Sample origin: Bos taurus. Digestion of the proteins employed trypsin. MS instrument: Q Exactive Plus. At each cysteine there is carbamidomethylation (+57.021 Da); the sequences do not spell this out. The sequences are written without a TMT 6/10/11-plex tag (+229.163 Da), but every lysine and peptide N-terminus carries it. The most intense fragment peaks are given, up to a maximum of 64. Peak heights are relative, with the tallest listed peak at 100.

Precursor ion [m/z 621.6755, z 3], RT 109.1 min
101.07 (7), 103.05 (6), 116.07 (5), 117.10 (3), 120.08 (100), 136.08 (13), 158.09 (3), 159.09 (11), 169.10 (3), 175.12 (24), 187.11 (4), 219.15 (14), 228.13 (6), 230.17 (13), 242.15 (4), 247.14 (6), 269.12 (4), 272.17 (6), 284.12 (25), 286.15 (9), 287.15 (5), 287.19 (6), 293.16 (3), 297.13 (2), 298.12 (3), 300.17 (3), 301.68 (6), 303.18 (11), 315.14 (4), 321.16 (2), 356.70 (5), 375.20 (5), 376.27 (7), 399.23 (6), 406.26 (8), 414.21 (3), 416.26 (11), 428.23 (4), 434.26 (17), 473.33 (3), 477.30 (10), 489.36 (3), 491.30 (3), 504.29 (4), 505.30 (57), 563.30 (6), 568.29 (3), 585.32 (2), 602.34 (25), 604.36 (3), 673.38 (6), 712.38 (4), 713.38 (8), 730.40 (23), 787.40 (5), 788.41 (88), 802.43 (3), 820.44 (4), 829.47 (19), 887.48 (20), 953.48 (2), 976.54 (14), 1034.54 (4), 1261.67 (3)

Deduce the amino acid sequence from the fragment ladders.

Converting the precursor at m/z 621.6755 (3+) to neutral mass gives 1862.005 Da.

The y-ion series, read from the C-terminus, with a start of 19.018 (water plus a proton):
y1 175.12: +156.10 = R
y2 303.18: +128.06 = Q
y3 416.26: +113.08 = L/I
y5 730.40: +314.14 = a gap consistent with Q + W
y6 829.47: +99.07 = V
y7 976.54: +147.07 = F
Delta (MH+ - last y): 886.47 = a gap (residues unknown)

b series | from N-terminus | start H+ (1.007):
b1 287.19: +286.18 = G with the terminal +229.16
b2 434.26: +147.07 = F
b3 505.30: +71.04 = A
b4 602.34: +97.04 = P
b5 673.38: +71.04 = A
b6 788.41: +115.03 = D
b7 887.48: +99.07 = V
b8 1034.54: +147.06 = F
b10 1261.67: +227.13 = a gap consistent with A + R, or L/I + N, or Q + V

Across the two ladders, b 1261.67 to the complement of y 730.40: 128.05 = Q
Across the two ladders, b 1261.67 to the complement of y 416.26: 186.09 = W

The peptide assignment is GFAPADVFVQWLQR, for which the calculated mass is 1862.004 Da. The steps do not tell L from I, so the letters chosen there are not shown by the ladders.

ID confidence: 99%
What each peak is:
y1 175.12
y2 303.18
y3 416.26
y4^2+ 301.68
y5 730.40
y6 829.47
y7 976.54
b1 287.19
b2 434.26
b3 505.30
b4 602.34
b5 673.38
b6 788.41
b7 887.48
b8 1034.54
b10 1261.67
y1-NH3 158.09
y2-NH3 286.15
y3-NH3 399.23
y4-NH3 585.32
y4-NH3^2+ 293.16
y5-NH3 713.38
a2 406.26
a3 477.30
internal-AP 169.10
internal-VF-CO 219.15
internal-VQ 228.13
internal-LQ 242.15
internal-VF 247.14
internal-WL-CO 272.17
internal-PAD 284.12
internal-QW-CO 287.15
internal-WL 300.17
internal-QW 315.14
internal-FVQ 375.20
internal-VQW 414.21
internal-QWL 428.23
imm(Q) 101.07
imm(F) 120.08
imm(W) 159.09
cleaved tag 230.17